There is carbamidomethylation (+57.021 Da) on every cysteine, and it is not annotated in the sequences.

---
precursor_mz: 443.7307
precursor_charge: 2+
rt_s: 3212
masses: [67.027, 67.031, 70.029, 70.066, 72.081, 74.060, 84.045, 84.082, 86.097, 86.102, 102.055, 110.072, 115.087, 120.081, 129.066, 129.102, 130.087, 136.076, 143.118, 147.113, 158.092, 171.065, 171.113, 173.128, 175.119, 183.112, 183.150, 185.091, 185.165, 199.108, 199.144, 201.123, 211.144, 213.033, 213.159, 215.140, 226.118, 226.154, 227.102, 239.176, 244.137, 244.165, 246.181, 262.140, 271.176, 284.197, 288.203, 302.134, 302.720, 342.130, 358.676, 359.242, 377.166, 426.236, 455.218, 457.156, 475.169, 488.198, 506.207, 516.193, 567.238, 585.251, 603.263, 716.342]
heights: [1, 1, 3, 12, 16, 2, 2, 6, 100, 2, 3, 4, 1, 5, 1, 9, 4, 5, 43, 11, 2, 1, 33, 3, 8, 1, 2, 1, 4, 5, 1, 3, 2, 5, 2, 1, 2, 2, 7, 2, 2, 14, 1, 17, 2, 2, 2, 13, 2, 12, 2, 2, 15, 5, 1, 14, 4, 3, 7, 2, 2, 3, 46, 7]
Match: GLLPEDDK
Match probability: 99%
PTMs: none | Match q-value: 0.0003 | Protein match: 2-hydroxyacyl-CoA lyase (hacl-1, Q17474) | Species: Caenorhabditis elegans
Labelled peaks:
70.066: imm P
84.045: imm E-H2O
84.082: imm K-NH3
86.097: imm L/I
102.055: imm E
129.102: y1-H2O
130.087: y1-NH3
143.118: a2
147.113: y1
171.113: b2
183.150: internal LP-CO
199.108: internal PE-CO
211.144: internal LP
227.102: internal PE
262.140: y2
284.197: b3
302.134: y5 2+
342.130: internal PED
358.676: y6 2+
377.166: y3
457.156: internal PEDD
488.198: y4-H2O
506.207: y4
585.251: y5-H2O
603.263: y5
716.342: y6

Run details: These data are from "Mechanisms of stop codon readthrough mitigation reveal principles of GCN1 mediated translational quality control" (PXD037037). The study covers Caenorhabditis elegans and Homo sapiens. Proteolytic enzyme: trypsin. Run on Q Exactive HF, fragmented with HCD.